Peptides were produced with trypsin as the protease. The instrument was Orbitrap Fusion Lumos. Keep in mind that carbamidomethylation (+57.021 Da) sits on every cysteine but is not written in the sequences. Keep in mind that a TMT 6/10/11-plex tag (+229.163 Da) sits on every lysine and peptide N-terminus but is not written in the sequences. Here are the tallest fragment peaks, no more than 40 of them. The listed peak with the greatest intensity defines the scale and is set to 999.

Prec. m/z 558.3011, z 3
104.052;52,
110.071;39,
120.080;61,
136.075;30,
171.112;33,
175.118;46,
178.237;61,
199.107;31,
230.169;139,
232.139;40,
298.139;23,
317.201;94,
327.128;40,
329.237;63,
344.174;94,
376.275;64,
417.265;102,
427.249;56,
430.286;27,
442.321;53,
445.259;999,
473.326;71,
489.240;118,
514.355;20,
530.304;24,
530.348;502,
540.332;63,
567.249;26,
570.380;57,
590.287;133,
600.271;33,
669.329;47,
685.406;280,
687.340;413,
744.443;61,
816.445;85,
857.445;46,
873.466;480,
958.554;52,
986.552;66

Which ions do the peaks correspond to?
ion	m/z
imm. M	104.052
internal GL	171.112
y1	175.118
internal PT	199.107
tag ion	230.169
y2	232.139
b1	329.237
y7(2+)	344.174
b2	442.321
y5	489.240
b3	570.380
y6	590.287
y7-H2O	669.329
b4	685.406
y7	687.340
b5	816.445
y9	857.445
b6	873.466
a7	958.554
b7	986.552

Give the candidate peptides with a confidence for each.
VLQDMGLPTGAEGR
Probability correct: 0.99
Other possibilities: none in contention

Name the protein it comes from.
Interleukin enhancer binding factor 3 (ILF3, A0ABI7Y749), residues 461 to 474.